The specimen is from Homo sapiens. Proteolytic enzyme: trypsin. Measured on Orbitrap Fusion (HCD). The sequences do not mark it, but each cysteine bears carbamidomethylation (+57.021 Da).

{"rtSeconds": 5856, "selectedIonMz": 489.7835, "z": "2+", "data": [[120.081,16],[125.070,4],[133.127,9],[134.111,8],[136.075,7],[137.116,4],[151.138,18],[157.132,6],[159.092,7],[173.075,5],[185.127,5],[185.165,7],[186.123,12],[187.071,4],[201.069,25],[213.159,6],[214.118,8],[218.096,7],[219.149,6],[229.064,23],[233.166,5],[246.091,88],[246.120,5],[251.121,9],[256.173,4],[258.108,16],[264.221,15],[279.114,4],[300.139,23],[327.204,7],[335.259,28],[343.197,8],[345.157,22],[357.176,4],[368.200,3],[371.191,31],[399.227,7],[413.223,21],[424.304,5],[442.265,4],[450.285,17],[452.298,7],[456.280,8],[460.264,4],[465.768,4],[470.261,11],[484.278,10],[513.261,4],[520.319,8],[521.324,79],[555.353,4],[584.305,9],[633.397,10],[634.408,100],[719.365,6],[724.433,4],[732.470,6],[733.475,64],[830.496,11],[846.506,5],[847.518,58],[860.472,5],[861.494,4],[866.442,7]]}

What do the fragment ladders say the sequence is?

The precursor at m/z 489.7835, charge 2+, has a neutral mass of 977.552 Da.

y ions: C-terminus first, starting mass water plus a proton (19.018):
y1 151.138: +132.120 = K(+4.03)
y2 264.221: +113.083 = L/I
y3 335.259: +71.038 = A
y4 450.285: +115.026 = D
y5 521.324: +71.039 = A
y6 634.408: +113.084 = L/I
y7 733.475: +99.067 = V
y8 847.518: +114.043 = N
The last y ion falls 131.04 short of MH+, which corresponds to M

b fragments, read from the N-terminus, starting with one proton (1.007):
b2 246.091: +245.084 = maybe M + N; order not shown
b3 345.157: +99.066 = V

Matched peptide: MNVLADALK[Label:2H(4)]. Calculated mass: 977.552 Da. Caveat: nothing in these steps tells L from I.

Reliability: 99%
Fragment ions: 634.408 y6 | 246.091 b2 | 521.324 y5 | 733.475 y7 | 847.518 y8 | 371.191 LADA internal | 335.259 y3 | 229.064 b2-NH3 | 345.157 b3 | 151.138 y1 | 450.285 y4 | 258.108 ADA internal | 264.221 y2 | 186.123 NV-CO internal | 830.496 y8-NH3 | 133.127 y1-H2O | 214.118 NV internal | 134.111 y1-NH3 | 218.096 a2 | 327.204 NVL internal | 185.165 VL-CO internal | 399.227 VLAD internal | 213.159 VL internal | 157.132 LA-CO internal | 185.127 LA internal | 187.071 AD internal